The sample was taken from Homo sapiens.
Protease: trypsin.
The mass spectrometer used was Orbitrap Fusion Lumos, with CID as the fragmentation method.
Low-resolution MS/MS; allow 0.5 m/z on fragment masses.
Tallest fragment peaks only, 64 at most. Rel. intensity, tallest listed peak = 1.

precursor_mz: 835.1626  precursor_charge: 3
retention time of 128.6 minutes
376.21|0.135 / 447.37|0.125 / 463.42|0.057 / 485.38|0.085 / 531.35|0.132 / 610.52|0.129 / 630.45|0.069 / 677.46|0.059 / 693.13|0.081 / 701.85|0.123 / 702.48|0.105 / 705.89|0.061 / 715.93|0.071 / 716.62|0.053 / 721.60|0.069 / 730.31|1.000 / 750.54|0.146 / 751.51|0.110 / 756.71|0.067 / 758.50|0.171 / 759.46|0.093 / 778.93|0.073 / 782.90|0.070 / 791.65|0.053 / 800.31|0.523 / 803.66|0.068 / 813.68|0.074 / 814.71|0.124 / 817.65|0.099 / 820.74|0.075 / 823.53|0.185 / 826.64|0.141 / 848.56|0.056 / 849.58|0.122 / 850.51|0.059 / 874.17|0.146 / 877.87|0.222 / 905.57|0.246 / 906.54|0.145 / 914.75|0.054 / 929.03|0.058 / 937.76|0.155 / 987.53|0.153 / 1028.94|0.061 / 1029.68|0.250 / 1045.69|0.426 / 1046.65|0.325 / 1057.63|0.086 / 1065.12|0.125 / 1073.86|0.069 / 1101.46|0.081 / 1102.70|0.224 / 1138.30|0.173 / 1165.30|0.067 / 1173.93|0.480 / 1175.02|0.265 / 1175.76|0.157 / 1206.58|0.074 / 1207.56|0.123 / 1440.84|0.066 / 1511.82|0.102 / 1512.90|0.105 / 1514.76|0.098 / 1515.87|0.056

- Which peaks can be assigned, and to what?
  447.37 y2 | 750.54 y5 | 849.58 y6 | 1045.69 y8 | 800.31 y11²⁺ | 937.76 y13²⁺ | 987.53 y14²⁺ | 531.35 b3 | 630.45 b4 | 758.50 b5 | 905.57 b6 | 730.31 b9²⁺ | 877.87 b12²⁺ | 693.13 y9-H2O²⁺ | 1440.84 b9-H2O | 376.21 y1 or y5²⁺ | 701.85 y15³⁺ or y9²⁺ | 759.46 b5 iso1 | 850.51 y6 iso1 | 906.54 b6 iso1 | 1046.65 y8 iso1

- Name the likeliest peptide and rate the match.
  (tmt)-ATEVQFPVK(tmt)PVVSSEAK(tmt) [0.99]

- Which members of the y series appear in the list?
  y2, y5, y6, y8, y11, y13 and y14.

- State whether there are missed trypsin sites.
  No missed cleavages.

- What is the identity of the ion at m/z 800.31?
  Peak at m/z 800.31, assigned y11²⁺: the last 11 residues (PVKPVVSSEAK), charge 2+.

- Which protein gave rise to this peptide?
  Serine/threonine-protein kinase tousled-like 1 (TLK1, Q9UKI8), residues 692 to 708.